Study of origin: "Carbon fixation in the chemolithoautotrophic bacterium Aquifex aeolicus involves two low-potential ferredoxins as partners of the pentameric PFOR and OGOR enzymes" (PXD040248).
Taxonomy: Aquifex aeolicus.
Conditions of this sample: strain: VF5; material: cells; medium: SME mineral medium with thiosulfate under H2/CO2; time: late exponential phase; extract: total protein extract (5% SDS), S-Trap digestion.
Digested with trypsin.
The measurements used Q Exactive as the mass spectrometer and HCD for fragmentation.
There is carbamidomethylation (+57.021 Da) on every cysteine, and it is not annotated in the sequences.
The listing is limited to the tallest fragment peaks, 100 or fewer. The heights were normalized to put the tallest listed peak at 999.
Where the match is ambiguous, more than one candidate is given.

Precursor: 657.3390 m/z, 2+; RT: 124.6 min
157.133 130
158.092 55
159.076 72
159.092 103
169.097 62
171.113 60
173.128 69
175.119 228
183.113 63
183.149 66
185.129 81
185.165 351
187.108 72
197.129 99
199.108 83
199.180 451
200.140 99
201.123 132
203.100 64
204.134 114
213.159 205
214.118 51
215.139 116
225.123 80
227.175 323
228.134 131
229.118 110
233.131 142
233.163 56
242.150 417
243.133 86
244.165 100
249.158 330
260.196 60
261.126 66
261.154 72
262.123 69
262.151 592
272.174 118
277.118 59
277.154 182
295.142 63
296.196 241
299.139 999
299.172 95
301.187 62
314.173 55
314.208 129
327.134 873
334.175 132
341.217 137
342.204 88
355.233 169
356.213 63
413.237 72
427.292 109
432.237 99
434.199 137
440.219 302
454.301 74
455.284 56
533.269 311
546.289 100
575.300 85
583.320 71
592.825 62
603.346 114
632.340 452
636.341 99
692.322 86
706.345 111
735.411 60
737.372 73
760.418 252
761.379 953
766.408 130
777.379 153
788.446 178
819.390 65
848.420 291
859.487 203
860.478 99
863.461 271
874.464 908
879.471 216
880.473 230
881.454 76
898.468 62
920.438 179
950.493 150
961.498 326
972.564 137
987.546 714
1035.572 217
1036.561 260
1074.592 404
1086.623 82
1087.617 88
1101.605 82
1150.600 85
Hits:
* YYLLEVVGDSR, confident, 99%
Chemical formula: C60H92N14O19
Precursor error: -2.2 ppm
Matched intensity: 38%
Cleavages seen: 9 of 10
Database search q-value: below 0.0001
Species: Aquifex aeolicus
Measured neutral mass: 1312.663 Da
Peak labels: 158.092 [y1-17] | 175.119 [y1] | 262.151 [y2] | 299.139 [a2] | 327.134 [b2] | 342.204 [int LEV] | 434.199 [y4] | 440.219 [b3] | 455.284 [int LLEV] | 533.269 [y5] | 632.340 [y6] | 761.379 [y7] | 874.464 [y8] | 880.473 [b7] | 987.546 [y9] | 1150.600 [y10]